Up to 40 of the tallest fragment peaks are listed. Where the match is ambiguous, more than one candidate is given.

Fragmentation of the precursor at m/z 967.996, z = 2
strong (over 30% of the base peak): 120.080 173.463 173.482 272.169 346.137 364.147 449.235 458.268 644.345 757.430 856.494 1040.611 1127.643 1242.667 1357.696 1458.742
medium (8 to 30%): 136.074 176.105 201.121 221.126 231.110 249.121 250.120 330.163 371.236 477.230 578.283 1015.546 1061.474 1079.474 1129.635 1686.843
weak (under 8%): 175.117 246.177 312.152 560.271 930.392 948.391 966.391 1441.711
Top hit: FTDITDDSALVIWSVPR (confidence 99%)
PTMs: none | Chemical formula: C88H135N21O28 | Theoretical neutral mass: 1933.9785 Da | Explained intensity: 85% | Cleavages seen: 15 of 16 | Order taken from the database: F1-T2
Fragment annotation: b3 (364.15); y13 (1458.74); y5 (644.35); y6 (757.43); y12 (1357.70); y2 (272.17); y7 (856.49); b3-H2O (346.14); y10 (1127.64); a4 (449.24); imm. F (120.08); y4 (458.27); y11 (1242.67); y9 (1040.61); a2 (221.13); b2 (249.12); y3 (371.24); int TDI (330.16); b2-H2O (231.11); b4 (477.23); y15 (1686.84); b10-H2O (1061.47); b10 (1079.47); b5 (578.28); b9-H2O (948.39); y1 (175.12); b5-H2O (560.27); int TDI-H2O (312.15); b9 (966.39); y13-NH3 (1441.71)

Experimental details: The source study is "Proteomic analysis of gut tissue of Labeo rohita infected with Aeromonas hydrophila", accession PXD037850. The sample analysed here came from Labeo rohita. Proteomic comparison of intestine tissue of Labeo rohita (rohu) infected with Aeromonas hydrophila versus PBS-injected controls, sampled 48 hours after challenge. Label-free discovery proteomics on four pooled samples per group, with targeted SRM validation. Sample conditions: material: intestine tissue; treatment: vehicle (PBS injection); time: 48 hours post infection. Protein digestion was performed with trypsin. Spectra were recorded on Orbitrap Fusion using HCD fragmentation.